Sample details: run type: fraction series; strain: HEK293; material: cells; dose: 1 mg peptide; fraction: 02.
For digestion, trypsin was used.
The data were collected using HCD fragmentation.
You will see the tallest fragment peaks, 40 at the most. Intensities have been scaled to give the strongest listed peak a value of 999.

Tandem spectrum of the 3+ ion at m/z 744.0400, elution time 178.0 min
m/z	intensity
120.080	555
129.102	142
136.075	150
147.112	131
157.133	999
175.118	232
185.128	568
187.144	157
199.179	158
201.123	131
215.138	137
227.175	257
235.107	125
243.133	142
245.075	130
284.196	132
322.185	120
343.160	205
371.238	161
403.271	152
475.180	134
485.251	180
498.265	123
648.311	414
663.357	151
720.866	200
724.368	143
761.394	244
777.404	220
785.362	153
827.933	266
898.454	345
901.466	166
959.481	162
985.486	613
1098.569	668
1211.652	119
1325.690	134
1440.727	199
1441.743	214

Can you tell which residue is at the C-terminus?
Residue: arginine (R).

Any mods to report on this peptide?
No reportable modification.

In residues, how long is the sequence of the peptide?
Peptide length = 18 residues.

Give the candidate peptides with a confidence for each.
ALEDFTLDNILSHIYYFR (confident)

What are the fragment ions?
120.080: imm(F) | 136.075: imm(Y) | 157.133: a2 | 175.118: y1 | 185.128: b2 | 187.144: internal TL-CO | 199.179: internal IL-CO | 201.123: internal LS | 215.138: internal TL | 227.175: internal IL | 243.133: y3²⁺ | 245.075: internal ED | 322.185: y2 | 343.160: internal LDN | 485.251: y3 | 648.311: y4 | 663.357: y10²⁺ | 720.866: y11²⁺ | 761.394: y5 | 777.404: y12²⁺ | 827.933: y13²⁺ | 898.454: y6 | 901.466: y14²⁺ | 985.486: y7 | 1098.569: y8 | 1211.652: y9 | 1325.690: y10 | 1440.727: y11 | 1441.743: y11 iso1

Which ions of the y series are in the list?
y1, y2, y3, y4, y5, y6, y7, y8, y9, y10, y11, y12, y13 and y14.

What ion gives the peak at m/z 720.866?
The peak at m/z 720.866 comes from y11²⁺, that is, the last 11 residues (DNILSHIYYFR), charge 2+.

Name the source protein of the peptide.
DNA repair protein RAD51 homolog 3 (RAD51C, O43502), residues 195 to 212.